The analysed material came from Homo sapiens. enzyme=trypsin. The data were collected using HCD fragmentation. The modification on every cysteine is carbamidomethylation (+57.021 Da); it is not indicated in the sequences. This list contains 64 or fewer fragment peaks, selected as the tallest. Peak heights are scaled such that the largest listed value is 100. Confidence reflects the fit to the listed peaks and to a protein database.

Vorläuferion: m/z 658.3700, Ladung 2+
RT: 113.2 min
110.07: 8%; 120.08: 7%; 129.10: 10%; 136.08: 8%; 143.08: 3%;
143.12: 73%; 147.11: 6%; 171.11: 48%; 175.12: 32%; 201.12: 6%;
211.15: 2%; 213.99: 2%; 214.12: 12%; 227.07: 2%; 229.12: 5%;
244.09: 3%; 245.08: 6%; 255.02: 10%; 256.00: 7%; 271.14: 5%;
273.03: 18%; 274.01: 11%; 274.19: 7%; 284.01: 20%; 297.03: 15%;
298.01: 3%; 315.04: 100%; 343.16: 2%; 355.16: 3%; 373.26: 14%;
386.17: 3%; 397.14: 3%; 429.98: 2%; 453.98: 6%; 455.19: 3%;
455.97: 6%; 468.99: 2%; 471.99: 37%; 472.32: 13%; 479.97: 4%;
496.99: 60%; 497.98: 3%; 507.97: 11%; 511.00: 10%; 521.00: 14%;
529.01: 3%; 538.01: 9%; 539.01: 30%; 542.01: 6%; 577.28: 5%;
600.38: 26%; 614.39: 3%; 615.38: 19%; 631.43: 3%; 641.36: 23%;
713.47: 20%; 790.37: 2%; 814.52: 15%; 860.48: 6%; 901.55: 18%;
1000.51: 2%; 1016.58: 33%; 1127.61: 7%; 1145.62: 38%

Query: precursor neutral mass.
Mass (neutral) 1314.725 Da, computed as (m/z − 1.00728) × 2.

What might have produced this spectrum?
AVEDSTLQVVVR
Confidence: 90%
Lower-ranked matches: none in contention

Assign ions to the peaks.
a2+	143.12
b2+	171.11
y1+	175.12
y2+	274.19
y3+	373.26
y4+	472.32
y5+	600.38
y6+	713.47
y7+	814.52
y8+	901.55
y9+	1016.58
y10-H2O+	1127.61
y10+	1145.62

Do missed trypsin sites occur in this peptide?
None.